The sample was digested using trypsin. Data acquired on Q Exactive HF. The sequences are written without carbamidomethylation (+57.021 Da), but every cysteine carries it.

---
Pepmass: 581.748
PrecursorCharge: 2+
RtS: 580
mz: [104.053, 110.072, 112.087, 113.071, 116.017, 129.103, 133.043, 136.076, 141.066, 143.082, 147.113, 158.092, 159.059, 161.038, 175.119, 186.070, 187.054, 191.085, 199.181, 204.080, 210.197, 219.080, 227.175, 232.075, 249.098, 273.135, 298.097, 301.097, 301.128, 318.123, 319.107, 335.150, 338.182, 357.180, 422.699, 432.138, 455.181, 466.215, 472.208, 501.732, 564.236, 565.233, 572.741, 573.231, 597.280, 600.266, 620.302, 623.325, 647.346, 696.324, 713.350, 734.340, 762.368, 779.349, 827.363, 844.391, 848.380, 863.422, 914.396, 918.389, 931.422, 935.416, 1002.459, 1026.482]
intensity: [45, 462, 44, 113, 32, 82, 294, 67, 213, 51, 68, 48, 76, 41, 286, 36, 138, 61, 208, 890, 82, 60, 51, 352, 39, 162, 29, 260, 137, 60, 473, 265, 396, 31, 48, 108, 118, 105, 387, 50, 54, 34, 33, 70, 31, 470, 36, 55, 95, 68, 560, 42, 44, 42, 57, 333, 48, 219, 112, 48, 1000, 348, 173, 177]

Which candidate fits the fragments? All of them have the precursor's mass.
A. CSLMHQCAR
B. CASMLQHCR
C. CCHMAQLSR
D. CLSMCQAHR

B

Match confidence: 99%
Fragment assignments: M immonium at 104.053; H immonium at 110.072; R-NH3 immonium at 112.087; a1+ at 133.043; y1-NH3+ at 158.092; y1+ at 175.119; int SM-CO at 191.085; a2+ at 204.080; int SM at 219.080; b2+ at 232.075; int HC at 298.097; b3-H2O+ at 301.097; y2-NH3+ at 318.123; b3+ at 319.107; y2+ at 335.150; y5++ at 357.180; y6++ at 422.699; b4-H2O+ at 432.138; y3-NH3+ at 455.181; y7++ at 466.215; y3+ at 472.208; y8++ at 501.732; precursor-H2O++ at 572.741; precursor-NH3++ at 573.231; y4+ at 600.266; y5-NH3+ at 696.324; y5+ at 713.350; y6-NH3+ at 827.363; y6+ at 844.391; y7-NH3+ at 914.396; y7+ at 931.422; y8+ at 1002.459